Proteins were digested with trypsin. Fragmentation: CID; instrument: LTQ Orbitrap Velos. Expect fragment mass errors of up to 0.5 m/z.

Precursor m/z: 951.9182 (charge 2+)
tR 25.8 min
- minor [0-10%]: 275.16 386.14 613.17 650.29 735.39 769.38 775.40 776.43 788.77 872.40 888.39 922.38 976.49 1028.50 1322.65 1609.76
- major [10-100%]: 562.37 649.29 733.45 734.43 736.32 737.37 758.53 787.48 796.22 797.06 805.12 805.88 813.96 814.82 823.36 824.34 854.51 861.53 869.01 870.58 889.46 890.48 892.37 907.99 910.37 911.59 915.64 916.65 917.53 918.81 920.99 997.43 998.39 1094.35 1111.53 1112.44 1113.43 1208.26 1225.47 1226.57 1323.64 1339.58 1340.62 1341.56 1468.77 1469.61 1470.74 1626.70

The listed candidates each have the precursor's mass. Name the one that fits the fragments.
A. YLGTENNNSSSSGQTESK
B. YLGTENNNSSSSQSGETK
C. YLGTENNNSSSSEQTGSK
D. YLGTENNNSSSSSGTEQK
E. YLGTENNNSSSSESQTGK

Candidate D. Matching the b and y ions to the spectrum gives 14 for A, 15 for B, 14 for C, 17 for D and 15 for E.

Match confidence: very high, 99%
Fragment assignments: 275.16 is y2; 386.14 is y3-18; 562.37 is y5; 613.17 is y12^2; 649.29 is y6; 736.32 is y7; 737.37 is y7 isotope; 775.40 is b7-17; 813.96 is y16^2; 823.36 is y8; 824.34 is y8 isotope; 861.53 is y17-18^2; 870.58 is y17^2; 888.39 is b8-18; 889.46 is b8-17; 892.37 is y9-18; 910.37 is y9; 976.49 is b9-17; 997.43 is y10; 998.39 is y10 isotope; 1111.53 is y11; 1112.44 is y11 isotope; 1225.47 is y12; 1226.57 is y12 isotope; 1339.58 is y13; 1340.62 is y13 isotope; 1341.56 is b13; 1626.70 is y16